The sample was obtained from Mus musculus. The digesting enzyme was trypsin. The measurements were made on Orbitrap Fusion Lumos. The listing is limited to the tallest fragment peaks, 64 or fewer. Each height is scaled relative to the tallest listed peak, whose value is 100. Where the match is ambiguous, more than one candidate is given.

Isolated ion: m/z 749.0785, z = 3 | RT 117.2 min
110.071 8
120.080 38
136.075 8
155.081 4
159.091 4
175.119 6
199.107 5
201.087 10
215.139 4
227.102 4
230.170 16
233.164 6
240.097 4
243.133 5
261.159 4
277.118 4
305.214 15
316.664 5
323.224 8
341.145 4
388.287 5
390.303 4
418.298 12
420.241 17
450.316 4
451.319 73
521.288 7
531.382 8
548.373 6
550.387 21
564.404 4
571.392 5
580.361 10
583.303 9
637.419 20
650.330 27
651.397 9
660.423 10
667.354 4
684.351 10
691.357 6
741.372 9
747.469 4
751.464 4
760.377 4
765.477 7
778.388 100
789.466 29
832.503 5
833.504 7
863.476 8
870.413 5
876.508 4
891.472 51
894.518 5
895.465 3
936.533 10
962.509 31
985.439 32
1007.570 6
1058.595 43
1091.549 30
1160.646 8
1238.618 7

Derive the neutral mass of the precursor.
2244.214 Da, from (m/z − 1.00728) × 3.

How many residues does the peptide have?
Its length is 14 residues.

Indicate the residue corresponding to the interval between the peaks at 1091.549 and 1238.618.
The spacing comes out at 147.069. That corresponds to phenylalanine (F), residue mass 147.068.

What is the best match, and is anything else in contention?
[TMTpro]-DTEQIAEFLEQSVK[TMTpro]
Conf.: 99%

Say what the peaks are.
120.080 imm. F, 201.087 int(AE), 215.139 int(LE-CO), 233.164 int(FL-CO), 243.133 int(LE), 261.159 int(FL), 277.118 int(EF), 305.214 intact tag, 420.241 b(1), 451.319 y(1), 521.288 b(2), 550.387 y(2), 637.419 y(3), 650.330 b(3), 747.469 y(4)-H2O, 760.377 b(4)-H2O, 765.477 y(4), 778.388 b(4), 863.476 a(5), 876.508 y(5)-H2O, 891.472 b(5), 894.518 y(5), 962.509 b(6), 1091.549 b(7), 1238.618 b(8)

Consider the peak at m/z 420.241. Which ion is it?
The ion observed at m/z 420.241 is b(1). It represents the first residue (D), charge 1+.